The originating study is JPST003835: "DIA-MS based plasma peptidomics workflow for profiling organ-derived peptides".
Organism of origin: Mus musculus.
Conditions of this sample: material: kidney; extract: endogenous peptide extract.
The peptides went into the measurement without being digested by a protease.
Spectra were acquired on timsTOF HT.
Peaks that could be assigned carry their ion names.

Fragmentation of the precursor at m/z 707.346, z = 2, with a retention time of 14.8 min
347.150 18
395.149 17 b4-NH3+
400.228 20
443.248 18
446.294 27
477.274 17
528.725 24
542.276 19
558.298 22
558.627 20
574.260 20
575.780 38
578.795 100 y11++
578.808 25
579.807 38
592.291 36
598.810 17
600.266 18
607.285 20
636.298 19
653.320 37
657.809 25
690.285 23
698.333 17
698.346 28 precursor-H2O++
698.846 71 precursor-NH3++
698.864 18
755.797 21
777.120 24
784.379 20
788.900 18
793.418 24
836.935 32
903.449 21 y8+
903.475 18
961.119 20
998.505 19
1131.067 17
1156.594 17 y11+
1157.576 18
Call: QEPGVAEAELEKN
Certainty: 60%
Neutral mass: 1412.677 Da